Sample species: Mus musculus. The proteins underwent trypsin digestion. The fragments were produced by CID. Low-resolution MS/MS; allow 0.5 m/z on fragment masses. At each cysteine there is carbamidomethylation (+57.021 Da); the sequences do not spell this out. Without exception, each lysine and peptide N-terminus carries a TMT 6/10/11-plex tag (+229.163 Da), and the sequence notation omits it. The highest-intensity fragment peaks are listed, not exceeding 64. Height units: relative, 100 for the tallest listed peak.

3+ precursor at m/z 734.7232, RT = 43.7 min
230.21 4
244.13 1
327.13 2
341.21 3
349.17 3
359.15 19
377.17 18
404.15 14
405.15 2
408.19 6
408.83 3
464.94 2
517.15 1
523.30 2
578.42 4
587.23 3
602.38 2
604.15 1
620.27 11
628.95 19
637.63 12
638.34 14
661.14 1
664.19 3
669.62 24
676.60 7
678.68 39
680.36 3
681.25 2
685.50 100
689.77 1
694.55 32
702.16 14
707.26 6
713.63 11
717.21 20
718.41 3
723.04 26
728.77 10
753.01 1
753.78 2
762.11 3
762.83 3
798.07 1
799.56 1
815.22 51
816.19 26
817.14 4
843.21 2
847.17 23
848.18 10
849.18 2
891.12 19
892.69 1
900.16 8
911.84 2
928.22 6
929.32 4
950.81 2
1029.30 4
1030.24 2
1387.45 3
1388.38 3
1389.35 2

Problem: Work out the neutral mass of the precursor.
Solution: Take the m/z, subtract 1.00728, multiply what remains by 3, and you get 2201.148 Da.

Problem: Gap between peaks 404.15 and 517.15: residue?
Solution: The distance between the peaks is 113.00, which fits the residue mass of leucine or isoleucine (L/I), 113.08.

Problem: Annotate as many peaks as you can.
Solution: 404.15 = y3 +TQR; 517.15 = y4 +I; 604.15 = y5 +S; 815.22 = y7 +PN; 408.19 = y7^2+; 928.22 = y8 +L; 1029.30 = y9 +T; 678.68 = y12^2+ +PTQ; 713.63 = y13^2+ +A; 762.11 = y14^2+ +P; 847.17 = b7; 523.30 = b9^2+ +PT; 637.63 = b11^2+ +QT; 1387.45 = b12 +L; 694.55 = b12^2+; 900.16 = b16^2+; 685.50 = b12-H2O^2+; 891.12 = b16-H2O^2+; 669.62 = y12-NH3^2+ or y12-H2O^2+; 728.77 = precursor-H2O^3+; 405.15 = y3 M+1; 816.19 = y7 M+1; 848.18 = b7 M+1; 929.32 = y8 M+1; 1030.24 = y9 M+1; 1388.38 = b12 M+1

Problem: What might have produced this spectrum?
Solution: STSSSPAPTQTLPNSITQR (99%)

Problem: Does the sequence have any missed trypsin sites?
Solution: Missed sites: 0.

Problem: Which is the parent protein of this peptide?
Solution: Treacle protein (Tcof1, O08784), residues 1124 to 1142.